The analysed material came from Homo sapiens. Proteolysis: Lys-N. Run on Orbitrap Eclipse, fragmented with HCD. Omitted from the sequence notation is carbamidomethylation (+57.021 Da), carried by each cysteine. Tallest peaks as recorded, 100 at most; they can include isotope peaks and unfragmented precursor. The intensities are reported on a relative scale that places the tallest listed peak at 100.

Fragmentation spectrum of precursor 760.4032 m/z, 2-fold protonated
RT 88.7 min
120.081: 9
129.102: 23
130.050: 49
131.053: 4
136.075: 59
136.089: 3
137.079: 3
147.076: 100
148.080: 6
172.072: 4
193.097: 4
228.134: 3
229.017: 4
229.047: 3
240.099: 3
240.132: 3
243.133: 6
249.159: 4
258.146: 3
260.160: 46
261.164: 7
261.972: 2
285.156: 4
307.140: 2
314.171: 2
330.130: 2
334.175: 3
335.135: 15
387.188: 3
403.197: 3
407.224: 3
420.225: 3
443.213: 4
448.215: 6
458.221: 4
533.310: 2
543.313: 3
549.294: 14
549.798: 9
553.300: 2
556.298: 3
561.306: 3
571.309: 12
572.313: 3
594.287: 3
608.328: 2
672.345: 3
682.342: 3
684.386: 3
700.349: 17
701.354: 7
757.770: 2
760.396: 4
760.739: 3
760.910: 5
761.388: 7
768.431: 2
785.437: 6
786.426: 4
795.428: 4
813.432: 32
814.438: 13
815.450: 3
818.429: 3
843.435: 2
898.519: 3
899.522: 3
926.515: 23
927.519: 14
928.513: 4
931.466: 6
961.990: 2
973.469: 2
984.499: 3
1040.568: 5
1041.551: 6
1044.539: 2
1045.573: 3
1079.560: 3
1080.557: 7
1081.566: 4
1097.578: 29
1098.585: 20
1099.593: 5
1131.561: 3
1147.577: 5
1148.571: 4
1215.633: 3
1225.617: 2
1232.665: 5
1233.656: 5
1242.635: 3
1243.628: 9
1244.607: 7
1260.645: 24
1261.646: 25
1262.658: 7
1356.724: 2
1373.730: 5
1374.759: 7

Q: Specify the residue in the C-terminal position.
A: The residue is glutamine (Q).

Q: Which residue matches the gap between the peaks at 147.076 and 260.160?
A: The separation is 113.084, consistent with leucine or isoleucine (L/I) at residue mass 113.084.

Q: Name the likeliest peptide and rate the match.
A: KEEALELINGYIQ
Match probability: 0.99
Lower-ranked matches: -

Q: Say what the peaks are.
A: {"130.050": "y1-NH3", "131.053": "y1-NH3+i", "136.075": "Imm-Y", "137.079": "Imm-Y+i", "147.076": "y1", "148.080": "y1+i", "172.072": "int(NG)", "228.134": "int(IN)", "240.132": "b2-H2O", "243.133": "y2-NH3", "258.146": "b2", "260.160": "y2", "261.164": "y2+i", "285.156": "int(ING)", "314.171": "int(EAL)", "330.130": "int(EEA)", "334.175": "int(GYI)", "335.135": "int(NGY)", "387.188": "b3", "407.224": "b7^2", "443.213": "int(EEAL)", "448.215": "int(INGY)", "458.221": "b4", "543.313": "a5", "549.294": "b10^2", "549.798": "b10^2+i", "553.300": "b5-H2O", "571.309": "b5", "572.313": "b5+i", "594.287": "y5", "682.342": "b6-H2O", "700.349": "b6", "701.354": "b6+i", "785.437": "a7", "795.428": "b7-H2O", "813.432": "b7", "814.438": "b7+i", "898.519": "a8", "899.522": "a8+i", "926.515": "b8", "927.519": "b8+i", "1040.568": "b9", "1079.560": "b10-H2O", "1080.557": "b10-NH3", "1081.566": "b10-NH3+i", "1097.578": "b10", "1098.585": "b10+i", "1099.593": "b10+2i", "1242.635": "b11-H2O", "1243.628": "b11-NH3", "1260.645": "b11", "1261.646": "b11+i", "1262.658": "b11+2i", "1373.730": "b12"}

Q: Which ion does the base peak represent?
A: Ion: y1. m/z: 147.076. Corresponds to the last residue (Q), charge 1+.

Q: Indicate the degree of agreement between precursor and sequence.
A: We calculate m/z 760.4038, so the error is -0.7 ppm.